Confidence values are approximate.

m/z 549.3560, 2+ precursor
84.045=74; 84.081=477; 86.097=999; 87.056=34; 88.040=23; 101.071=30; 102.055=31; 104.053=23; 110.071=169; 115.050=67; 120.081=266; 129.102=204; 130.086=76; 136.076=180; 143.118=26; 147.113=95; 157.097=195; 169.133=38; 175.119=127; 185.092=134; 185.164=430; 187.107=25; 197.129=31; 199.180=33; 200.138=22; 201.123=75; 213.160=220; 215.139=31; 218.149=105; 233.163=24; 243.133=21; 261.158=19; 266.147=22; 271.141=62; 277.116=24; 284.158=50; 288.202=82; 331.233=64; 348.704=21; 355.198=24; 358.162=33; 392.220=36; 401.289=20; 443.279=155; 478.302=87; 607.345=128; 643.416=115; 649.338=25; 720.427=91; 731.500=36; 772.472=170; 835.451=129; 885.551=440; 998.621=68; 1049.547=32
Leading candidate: VLLEK(+114.04)LLR - near certain, 99%
Modified residues: a diglycine remnant of ubiquitin on K5; Calculated mass: 1096.6968 Da; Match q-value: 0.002; Protein match: Fatty acyl-CoA reductase 1 (Far1, Q922J9); Location: 25-32; Protein's organism: Mus musculus
Labelled peaks: 84.045 imm(E-H2O), 86.097 imm(L/I), 102.055 imm(E), 175.119 y1, 185.164 a2, 213.160 b2, 215.139 internal LE-CO, 243.133 internal LE, 288.202 y2, 401.289 y3, 443.279 y6 2+, 643.416 y4, 772.472 y5, 885.551 y6, 998.621 y7

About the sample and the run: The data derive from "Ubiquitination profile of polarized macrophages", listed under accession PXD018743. Organism(s): Mus musculus. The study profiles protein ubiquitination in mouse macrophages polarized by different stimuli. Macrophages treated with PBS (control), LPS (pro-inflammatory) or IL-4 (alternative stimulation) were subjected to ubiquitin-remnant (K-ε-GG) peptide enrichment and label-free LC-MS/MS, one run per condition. Experimental condition: material: macrophages; treatment: interleukin-4; extract: K-ε-GG ubiquitin remnant peptide enrichment. Peptides were produced with trypsin as the protease. The instrument was Q Exactive, and the fragmentation method was HCD.